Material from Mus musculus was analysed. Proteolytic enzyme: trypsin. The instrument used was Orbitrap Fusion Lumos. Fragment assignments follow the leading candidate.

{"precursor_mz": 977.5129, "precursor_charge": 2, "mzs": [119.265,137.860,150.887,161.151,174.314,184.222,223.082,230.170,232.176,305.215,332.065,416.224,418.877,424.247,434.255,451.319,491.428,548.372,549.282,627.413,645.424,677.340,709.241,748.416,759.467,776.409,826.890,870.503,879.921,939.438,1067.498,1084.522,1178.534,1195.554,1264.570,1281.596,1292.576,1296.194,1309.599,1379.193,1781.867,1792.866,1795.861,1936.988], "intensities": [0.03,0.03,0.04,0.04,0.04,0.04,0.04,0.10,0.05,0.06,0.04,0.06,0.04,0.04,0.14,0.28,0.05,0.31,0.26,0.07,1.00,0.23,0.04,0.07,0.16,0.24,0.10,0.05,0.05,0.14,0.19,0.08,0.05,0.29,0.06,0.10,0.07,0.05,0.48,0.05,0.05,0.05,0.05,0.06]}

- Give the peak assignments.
  451.319 = y1+ +K(+304.21), 548.372 = y2+ +P, 645.424 = y3+ +P, 759.467 = y4+ +N, 434.255 = b1+ +(+304.21)-E, 549.282 = b2+ +D, 677.340 = b3+ +Q, 776.409 = b4+ +V, 939.438 = b5+ +M(+31.99), 1067.498 = b6+ +Q, 1195.554 = b7+ +Q, 1309.599 = b8+ +N, 627.413 = y3-H2O+, 870.503 = y5-NH3+, 1178.534 = b7-NH3+, 1292.576 = b8-NH3+, 748.416 = a4+, 1281.596 = a8+, 305.215 = tag ion

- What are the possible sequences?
  (+304.21)-EDQVM(+31.99)QQNPPK(+304.21) (probable, 90%)

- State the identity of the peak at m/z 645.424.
  The ion at m/z 645.424 is y3+, corresponding to the last 3 residues (PPK), charge 1+.